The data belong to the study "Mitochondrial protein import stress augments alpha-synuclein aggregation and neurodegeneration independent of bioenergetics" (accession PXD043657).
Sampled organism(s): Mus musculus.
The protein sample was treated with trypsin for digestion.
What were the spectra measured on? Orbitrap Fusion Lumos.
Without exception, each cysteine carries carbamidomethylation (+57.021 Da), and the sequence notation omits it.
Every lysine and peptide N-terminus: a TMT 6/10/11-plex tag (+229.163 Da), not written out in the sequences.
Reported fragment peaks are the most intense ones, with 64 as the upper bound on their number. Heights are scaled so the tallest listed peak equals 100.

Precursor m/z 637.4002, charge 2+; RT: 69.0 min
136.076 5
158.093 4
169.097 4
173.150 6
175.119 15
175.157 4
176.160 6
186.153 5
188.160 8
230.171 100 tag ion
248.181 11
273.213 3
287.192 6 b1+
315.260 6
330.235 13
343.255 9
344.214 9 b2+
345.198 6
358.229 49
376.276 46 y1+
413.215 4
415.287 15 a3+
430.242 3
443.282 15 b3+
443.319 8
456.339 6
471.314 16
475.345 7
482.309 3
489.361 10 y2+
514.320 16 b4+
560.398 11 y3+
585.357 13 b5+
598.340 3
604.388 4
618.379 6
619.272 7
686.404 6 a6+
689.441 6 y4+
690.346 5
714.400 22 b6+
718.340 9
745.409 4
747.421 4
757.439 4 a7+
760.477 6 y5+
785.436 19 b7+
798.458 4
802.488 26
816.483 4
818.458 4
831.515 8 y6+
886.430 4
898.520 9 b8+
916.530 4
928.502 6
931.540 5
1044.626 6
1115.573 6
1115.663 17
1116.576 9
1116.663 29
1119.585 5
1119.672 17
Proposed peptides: {"GGVAAEALK": "very high"}
Mods: only the fixed ones
Chemical formula: C51[13C]8H102N12[15N]2O16
Calculated mass: 1272.7807 Da
Precursor mass error: +4.0 ppm
Matched intensity: 45%
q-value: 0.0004
Protein: Large ribosomal subunit protein mL54 (Mrpl54, Q9CPW3)
Position in protein: 46-54
Taxon: Mus musculus